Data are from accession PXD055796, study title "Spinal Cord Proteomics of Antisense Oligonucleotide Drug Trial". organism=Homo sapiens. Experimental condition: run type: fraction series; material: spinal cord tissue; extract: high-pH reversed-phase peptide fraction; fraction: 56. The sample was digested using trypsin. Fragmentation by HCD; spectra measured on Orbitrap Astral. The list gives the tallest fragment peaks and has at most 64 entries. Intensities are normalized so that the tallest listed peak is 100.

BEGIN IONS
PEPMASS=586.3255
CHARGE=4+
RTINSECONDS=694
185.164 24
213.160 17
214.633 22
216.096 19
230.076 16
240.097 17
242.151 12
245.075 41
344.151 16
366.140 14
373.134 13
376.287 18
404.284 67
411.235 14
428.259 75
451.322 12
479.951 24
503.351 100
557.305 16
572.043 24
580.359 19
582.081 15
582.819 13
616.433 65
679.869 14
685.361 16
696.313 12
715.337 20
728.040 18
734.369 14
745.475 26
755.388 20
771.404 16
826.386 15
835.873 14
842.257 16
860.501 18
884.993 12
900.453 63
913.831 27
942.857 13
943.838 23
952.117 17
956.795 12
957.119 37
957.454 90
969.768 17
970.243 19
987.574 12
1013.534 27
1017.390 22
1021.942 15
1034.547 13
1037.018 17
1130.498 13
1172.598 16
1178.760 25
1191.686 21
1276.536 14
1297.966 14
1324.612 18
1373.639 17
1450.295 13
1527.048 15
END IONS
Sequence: [TMTpro]-VVIEDEQLVLGASQEPVGR, 0.99
Mods: a TMTpro tag on the N-terminus | Molecular formula: C96[13C]7H173N25[15N]2O34 | Theoretical neutral mass: 2341.2814 Da | Matched intensity: 38% | Protein: Twinfilin-2 (TWF2, Q6IBS0) | Residues: 30-48
Fragment annotation: 214.63 is y4^2, 216.10 is int GAS, 242.15 is int LGA, 373.13 is int DEQ, 376.29 is a1, 404.28 is b1, 411.24 is y4-17, 428.26 is y4, 503.35 is b2, 557.31 is y5, 616.43 is b3, 685.36 is y6, 745.48 is b4, 860.50 is b5, 900.45 is y9, 1013.53 is y10